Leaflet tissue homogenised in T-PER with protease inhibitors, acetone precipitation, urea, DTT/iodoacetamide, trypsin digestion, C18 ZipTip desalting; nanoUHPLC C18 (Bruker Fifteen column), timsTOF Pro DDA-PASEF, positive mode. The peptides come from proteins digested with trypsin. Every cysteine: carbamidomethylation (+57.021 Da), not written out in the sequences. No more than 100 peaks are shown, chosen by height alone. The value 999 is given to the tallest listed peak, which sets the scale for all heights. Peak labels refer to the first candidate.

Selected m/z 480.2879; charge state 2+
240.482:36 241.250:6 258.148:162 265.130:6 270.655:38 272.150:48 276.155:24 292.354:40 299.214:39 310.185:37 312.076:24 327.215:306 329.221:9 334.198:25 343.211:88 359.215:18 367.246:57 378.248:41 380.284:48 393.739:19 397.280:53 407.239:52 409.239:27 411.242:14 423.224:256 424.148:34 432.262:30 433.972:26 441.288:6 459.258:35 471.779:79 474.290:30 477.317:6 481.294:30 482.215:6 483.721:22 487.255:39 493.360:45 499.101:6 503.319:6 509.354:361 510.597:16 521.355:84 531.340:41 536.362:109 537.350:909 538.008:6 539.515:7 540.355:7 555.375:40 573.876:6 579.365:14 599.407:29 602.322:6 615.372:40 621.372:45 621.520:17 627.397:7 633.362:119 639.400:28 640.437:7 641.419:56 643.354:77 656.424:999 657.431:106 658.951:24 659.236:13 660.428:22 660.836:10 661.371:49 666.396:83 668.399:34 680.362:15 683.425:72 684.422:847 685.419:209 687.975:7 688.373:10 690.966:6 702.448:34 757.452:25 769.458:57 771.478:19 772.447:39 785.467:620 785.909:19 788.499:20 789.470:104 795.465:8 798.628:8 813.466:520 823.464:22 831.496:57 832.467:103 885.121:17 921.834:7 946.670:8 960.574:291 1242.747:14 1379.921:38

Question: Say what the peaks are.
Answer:
y2-H2O: 258.148
y2: 276.155
a3: 299.214
b3-NH3: 310.185
b3: 327.215
b6-NH3^2: 334.198
internal-LRP: 367.246
b7^2: 407.239
y3: 423.224
prec-NH3^2: 471.779
internal-PLFE: 487.255
a5: 509.354
b5: 537.350
y5: 633.362
a6: 656.424
a6 isotope: 657.431
b6: 684.422
b6 isotope: 685.419
y6-NH3: 772.447
a7: 785.467
y6: 789.470
b7-H2O: 795.465
b7: 813.466

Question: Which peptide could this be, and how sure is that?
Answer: GLRPLFEK
Assignment confidence: 0.95

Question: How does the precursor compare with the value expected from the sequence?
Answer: Since the calculated m/z is 480.2873, the error works out to +1.3 ppm.

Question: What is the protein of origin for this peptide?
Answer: Prothrombin (F2, P00734), residues 337 to 344 (other genes whose proteins hold it: 1).

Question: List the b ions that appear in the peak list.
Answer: b3, b5, b6 and b7.

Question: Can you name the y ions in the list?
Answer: y2, y3, y5 and y6.